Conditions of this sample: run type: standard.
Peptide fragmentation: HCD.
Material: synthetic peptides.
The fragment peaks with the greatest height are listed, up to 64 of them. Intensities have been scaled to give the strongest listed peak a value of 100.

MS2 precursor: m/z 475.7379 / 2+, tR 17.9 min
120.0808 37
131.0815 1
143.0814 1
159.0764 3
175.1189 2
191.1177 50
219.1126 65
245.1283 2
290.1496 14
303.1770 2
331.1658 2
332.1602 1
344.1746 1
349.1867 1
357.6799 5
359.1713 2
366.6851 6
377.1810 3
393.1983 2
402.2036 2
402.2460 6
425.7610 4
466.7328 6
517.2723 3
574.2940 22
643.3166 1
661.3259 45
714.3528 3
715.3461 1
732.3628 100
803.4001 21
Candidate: FAASGDVQR
Assignment confidence: 99%
Mods: none; Formula: C40H63N13O14; Monoisotopic mass: 949.4617 Da; Matched intensity: 98%; Bonds covered: 8 of 8; Stretches of unproven order: none
Peak assignments:
mz,ion
175.1189,y1
303.1770,y2
402.2460,y3
517.2723,y4
574.2940,y5
661.3259,y6
331.1658,y6++
732.3628,y7
366.6851,y7++
803.4001,y8
402.2036,y8++
219.1126,b2
290.1496,b3
377.1810,b4
643.3166,y6-H2O
714.3528,y7-H2O
357.6799,y7-H2O++
393.1983,y8-H2O++
359.1713,b4-H2O
191.1177,a2
349.1867,a4
466.7328,precursor-H2O++
131.0815,int. AS-CO
143.0814,int. AA
159.0764,int. AS
120.0808,Imm-F